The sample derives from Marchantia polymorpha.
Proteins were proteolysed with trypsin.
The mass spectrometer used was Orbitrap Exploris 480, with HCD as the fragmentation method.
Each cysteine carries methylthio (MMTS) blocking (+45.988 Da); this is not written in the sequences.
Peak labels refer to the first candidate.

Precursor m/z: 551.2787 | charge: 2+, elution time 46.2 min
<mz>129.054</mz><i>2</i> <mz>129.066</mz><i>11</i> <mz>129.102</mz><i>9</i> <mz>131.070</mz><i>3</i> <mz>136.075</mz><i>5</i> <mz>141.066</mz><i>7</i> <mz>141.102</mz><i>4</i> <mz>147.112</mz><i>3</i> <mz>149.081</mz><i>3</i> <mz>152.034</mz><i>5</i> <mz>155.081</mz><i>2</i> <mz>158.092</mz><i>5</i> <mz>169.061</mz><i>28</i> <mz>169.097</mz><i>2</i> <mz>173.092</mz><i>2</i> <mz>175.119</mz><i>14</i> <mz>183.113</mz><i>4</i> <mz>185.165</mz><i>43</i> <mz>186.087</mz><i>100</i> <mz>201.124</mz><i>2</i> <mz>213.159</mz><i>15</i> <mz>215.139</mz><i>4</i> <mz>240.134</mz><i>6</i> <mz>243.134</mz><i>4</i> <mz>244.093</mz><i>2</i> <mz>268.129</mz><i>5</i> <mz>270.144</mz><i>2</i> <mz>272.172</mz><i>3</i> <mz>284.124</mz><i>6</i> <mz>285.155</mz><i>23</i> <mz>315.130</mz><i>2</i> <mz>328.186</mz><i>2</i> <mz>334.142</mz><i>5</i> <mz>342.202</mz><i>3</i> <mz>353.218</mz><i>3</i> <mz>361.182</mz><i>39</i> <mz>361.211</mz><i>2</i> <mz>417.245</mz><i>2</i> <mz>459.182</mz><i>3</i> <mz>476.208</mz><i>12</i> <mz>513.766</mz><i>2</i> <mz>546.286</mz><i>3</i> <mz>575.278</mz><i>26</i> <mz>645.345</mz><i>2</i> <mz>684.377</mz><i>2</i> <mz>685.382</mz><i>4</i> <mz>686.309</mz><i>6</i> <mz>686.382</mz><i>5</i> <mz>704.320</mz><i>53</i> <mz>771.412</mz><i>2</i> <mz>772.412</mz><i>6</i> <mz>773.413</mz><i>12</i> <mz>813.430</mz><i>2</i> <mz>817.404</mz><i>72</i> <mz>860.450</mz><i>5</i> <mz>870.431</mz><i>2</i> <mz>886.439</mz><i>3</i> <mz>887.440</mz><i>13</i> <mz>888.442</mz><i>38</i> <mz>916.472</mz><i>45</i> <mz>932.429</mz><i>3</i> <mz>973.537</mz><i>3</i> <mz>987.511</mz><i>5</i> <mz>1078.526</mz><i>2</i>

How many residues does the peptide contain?
It contains 10 residues.

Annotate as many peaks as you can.
186.09 -> b2, 817.40 -> y7, 704.32 -> y6, 916.47 -> y8, 185.17 -> int. VL-CO, 361.18 -> y3, 169.06 -> b2-NH3, 575.28 -> y5, 285.16 -> b3, 213.16 -> int. VL, 175.12 -> y1, 476.21 -> y4, 686.31 -> y6-H2O, 158.09 -> a2, 268.13 -> b3-NH3, 215.14 -> int. LE-CO, 243.13 -> int. LE, 459.18 -> y4-NH3, 342.20 -> int. VLE, 513.77 -> y9-H2O^2+

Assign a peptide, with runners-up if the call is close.
* GQVLEVDGER | 99%

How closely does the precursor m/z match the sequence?
Calculation gives m/z 551.2804, hence an error of -3.0 ppm.